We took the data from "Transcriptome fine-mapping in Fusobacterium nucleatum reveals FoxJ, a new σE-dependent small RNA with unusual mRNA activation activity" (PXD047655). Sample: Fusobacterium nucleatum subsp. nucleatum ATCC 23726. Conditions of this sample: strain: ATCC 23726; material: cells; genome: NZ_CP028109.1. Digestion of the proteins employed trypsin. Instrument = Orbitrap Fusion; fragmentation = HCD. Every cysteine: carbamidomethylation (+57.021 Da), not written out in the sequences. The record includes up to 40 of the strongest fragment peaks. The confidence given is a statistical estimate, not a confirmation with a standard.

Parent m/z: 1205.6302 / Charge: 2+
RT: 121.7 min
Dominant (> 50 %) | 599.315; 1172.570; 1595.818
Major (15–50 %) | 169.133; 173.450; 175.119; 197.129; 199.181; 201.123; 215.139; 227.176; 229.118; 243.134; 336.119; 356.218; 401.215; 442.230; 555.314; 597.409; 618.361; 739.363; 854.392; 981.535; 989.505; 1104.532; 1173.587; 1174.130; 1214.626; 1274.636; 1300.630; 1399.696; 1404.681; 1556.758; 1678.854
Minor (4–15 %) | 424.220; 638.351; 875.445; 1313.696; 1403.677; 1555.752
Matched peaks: 175.119 = y1+ | 875.445 = y7+ | 1172.570 = y10+ | 1300.630 = y11+ | 1399.696 = y12+ | 1595.818 = y14+ | 442.230 = b5+ | 555.314 = b6+ | 1678.854 = y15-CH4SO+ | 424.220 = b5-H2O+ | 356.218 = internal LEL
Leading candidate: AGALELLM[Oxidation]PVVQPAELWQESGR
Assignment confidence: 90%
Could also be: none
Modifications: oxidation on M8
Formula: C107H172N28O33S
Error: +4.0 ppm
Bonds covered: 8 of 21
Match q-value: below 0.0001
Protein match: Proline--tRNA ligase (proS, Q8RIE2)
Residues: 64-85
Organism: Fusobacterium nucleatum
Precursor neutral mass: 2409.246 Da